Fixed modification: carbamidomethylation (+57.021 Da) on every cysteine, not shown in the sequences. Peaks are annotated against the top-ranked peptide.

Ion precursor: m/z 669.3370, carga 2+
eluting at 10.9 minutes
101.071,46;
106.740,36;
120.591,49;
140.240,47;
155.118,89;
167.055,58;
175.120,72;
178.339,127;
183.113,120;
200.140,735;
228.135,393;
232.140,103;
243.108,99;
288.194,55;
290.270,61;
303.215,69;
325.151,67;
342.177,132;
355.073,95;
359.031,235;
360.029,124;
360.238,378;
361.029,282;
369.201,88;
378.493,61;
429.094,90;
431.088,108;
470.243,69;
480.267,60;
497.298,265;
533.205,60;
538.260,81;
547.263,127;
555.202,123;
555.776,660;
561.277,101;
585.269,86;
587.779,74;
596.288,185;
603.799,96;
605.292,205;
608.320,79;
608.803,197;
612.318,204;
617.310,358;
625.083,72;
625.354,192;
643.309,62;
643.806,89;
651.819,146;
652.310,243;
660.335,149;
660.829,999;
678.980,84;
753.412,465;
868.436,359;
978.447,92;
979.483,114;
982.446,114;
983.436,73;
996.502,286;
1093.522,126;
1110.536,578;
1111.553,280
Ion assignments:
101.071: immonium Q
200.140: a2
228.135: b2
243.108: internal-NQ
303.215: y2
325.151: b3-NH3
342.177: b3
360.238: y3
470.243: b4
480.267: y4-NH3
497.298: y4
547.263: y9-NH3++
555.776: y9++
585.269: b5
587.779: b10-NH3++
596.288: b10++
603.799: y10-NH3++
608.320: y5-NH3
612.318: y10++
625.354: y5
660.335: precursor-H2O++
660.829: precursor-NH3++
753.412: y6
868.436: y7
978.447: b8
979.483: y8-NH3
996.502: y8
1093.522: y9-NH3
1110.536: y9
Suggested sequence: NLNQDQQHGRK
Estimated confidence: high
Elemental formula: C53H88N22O19
Precursor error: -0.1 ppm
Intensity explained: 63%
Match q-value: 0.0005
Residues whose order the peaks leave open: none

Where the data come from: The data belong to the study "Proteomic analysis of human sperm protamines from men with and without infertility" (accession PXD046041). Sample: Homo sapiens. Conditions of this sample: material: sperm; extract: acid-extracted protamines, gel bands of protamine 1 and 2. Enzyme used for proteolysis: trypsin. Acquisition instrument: Orbitrap Fusion Lumos.